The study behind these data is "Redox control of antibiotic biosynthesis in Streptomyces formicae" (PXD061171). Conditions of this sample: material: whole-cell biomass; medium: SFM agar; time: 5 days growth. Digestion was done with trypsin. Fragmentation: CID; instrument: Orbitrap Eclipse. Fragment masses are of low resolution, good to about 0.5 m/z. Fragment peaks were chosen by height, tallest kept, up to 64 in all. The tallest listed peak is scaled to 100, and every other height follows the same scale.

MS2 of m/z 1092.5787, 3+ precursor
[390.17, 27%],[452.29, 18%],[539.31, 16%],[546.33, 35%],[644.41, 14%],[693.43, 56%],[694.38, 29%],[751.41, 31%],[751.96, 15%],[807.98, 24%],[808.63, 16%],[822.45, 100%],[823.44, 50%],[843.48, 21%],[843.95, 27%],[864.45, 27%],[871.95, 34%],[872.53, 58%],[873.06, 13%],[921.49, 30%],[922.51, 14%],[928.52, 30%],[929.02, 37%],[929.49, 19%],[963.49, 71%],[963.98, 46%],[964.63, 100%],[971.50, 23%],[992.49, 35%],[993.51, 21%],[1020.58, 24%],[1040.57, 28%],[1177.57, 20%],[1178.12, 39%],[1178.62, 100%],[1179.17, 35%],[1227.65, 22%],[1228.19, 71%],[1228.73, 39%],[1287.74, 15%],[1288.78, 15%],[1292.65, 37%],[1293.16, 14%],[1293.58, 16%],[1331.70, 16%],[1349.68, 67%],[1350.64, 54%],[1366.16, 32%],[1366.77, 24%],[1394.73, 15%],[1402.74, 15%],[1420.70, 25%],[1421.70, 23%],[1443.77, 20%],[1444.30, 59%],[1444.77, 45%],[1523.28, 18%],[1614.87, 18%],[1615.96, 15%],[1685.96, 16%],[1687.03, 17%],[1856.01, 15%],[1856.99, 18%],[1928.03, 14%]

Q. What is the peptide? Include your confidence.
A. [TMTpro]-FSPEVVGPAVDVLAGLAGDGQAVEFGVGTGR
Estimated confidence: 99%
Not ruled out: n/a

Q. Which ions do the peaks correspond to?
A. 390.17 [y4] | 546.33 [y6] | 693.43 [y7] | 822.45 [y8] | 921.49 [y9] | 1177.57 [y12] | 1292.65 [y13] | 1349.68 [y14] | 1420.70 [y15] | 452.29 [b1] | 539.31 [b2] | 864.45 [b5] | 963.49 [b6] | 1020.58 [b7] | 1287.74 [b10] | 644.41 [b10^2] | 1402.74 [b11] | 751.41 [b12^2] | 1614.87 [b13] | 807.98 [b13^2] | 1685.96 [b14] | 843.48 [b14^2] | 871.95 [b15^2] | 929.02 [b16^2] | 963.98 [b17^2] | 1178.62 [b22^2] | 1227.65 [b23^2] | 1366.16 [b25^2] | 1394.73 [b26^2] | 1443.77 [b27^2] | 1523.28 [b29^2] | 1331.70 [y14-H2O] | 992.49 [y10 or b18^2] | 1856.01 [b16 or y20-H2O] | 694.38 [y7 iso1] | 823.44 [y8 iso1] | 922.51 [y9 iso1] | 1288.78 [b10 iso1] | 1350.64 [y14 iso1] | 1421.70 [y15 iso1] | 1615.96 [b13 iso1] | 1687.03 [b14 iso1]

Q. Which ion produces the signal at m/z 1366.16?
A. The ion b25^2 gives the peak at m/z 1366.16; it corresponds to the first 25 residues (FSPEVVGPAVDVLAGLAGDGQAVEF), charge 2+.

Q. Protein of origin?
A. Methyltransferase SCO0408 (KY5_0275, A0A291Q193), residues 24 to 54.

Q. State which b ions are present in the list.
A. b1, b2, b5, b6, b7, b10, b11, b12, b13, b14, b15, b16, b17, b22, b23, b25, b26, b27 and b29.